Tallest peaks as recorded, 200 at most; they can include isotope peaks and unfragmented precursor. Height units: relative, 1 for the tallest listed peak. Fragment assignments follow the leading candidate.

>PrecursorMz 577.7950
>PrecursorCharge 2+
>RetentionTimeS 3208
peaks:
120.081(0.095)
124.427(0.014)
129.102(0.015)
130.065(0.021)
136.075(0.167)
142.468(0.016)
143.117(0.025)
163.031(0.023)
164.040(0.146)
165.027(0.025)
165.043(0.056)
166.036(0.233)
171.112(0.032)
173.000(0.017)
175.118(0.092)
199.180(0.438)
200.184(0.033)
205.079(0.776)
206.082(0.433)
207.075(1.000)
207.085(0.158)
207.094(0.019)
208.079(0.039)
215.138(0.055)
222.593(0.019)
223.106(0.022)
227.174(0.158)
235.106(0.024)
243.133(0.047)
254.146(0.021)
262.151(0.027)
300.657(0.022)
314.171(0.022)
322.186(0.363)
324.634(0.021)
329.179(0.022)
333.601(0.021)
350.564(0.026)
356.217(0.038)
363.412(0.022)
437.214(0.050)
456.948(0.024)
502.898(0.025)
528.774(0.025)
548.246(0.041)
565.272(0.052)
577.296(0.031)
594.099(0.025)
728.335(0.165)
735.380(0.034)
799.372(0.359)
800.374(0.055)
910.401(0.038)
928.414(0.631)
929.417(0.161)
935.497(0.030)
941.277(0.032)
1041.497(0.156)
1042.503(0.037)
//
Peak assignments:
* 175.118 = y1
* 322.186 = y2
* 437.214 = y3
* 565.272 = y4
* 728.335 = y5
* 799.372 = y6
* 928.414 = y7
* 1041.497 = y8
* 227.174 = b2
* 356.217 = b3
* 548.246 = y4-NH3
* 910.401 = y7-H2O
* 199.180 = a2
* 215.138 = int LE-CO
* 235.106 = int AY
* 243.133 = int LE
* 314.171 = int LEA
* 120.081 = imm. F
* 136.075 = imm. Y
* 200.184 = a2 isotope
* 800.374 = y6 isotope
* 929.417 = y7 isotope
* 1042.503 = y8 isotope
Possible sequences:
- ILEAYQDFR | high, 99%
Formula: C53H79N13O16 | Explained intensity: 48% | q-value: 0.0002 | Protein match: Cell surface protein (THSYN_22190, A0A2K8UIC0) | Species: Candidatus Thiodictyon | Order not shown by the fragments: none

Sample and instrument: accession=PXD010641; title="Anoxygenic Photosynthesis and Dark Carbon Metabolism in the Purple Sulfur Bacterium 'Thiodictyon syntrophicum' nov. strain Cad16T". The sample originates from Candidatus Thiodictyon syntrophicum str. Cad16. Sample conditions: strain: Cad16T; genome: GCA_002813775.1; material: cells from in situ dialysis bag culture; medium: autotrophic Pfennig's medium II; setting: Lake Cadagno chemocline, in situ. Digestion: trypsin. The spectra come from Q Exactive, and fragmentation was by HCD.